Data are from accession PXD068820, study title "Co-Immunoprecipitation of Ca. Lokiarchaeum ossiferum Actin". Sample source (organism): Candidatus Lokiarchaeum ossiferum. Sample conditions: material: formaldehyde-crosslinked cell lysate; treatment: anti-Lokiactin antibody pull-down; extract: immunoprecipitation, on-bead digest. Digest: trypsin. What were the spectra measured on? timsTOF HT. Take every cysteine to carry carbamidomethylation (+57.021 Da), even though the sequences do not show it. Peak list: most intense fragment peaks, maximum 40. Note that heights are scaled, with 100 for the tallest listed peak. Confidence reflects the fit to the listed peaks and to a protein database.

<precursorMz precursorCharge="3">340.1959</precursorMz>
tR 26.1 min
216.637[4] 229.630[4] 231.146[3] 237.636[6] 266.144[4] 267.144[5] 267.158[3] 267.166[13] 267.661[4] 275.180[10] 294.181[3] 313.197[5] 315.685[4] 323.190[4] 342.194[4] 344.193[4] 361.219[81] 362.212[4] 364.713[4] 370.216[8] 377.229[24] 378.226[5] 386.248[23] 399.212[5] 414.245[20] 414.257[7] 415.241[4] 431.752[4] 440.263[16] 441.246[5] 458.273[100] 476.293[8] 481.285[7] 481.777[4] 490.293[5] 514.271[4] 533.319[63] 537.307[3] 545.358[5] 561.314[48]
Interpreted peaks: 361.219 is y_3; 458.273 is y_4; 431.752 is y_7 2+; 481.285 is y_8 2+; 313.197 is b_3; 414.245 is b_4; 561.314 is b_5; 344.193 is y_3-NH3; 440.263 is y_4-H2O; 441.246 is y_4-NH3; 386.248 is a_4; 533.319 is a_5
Interpretation: GVRTFPSVR
ID confidence: 99%
Mods: none
Calculated monoisotopic mass: 1017.5720 Da
Explained intensity: 70%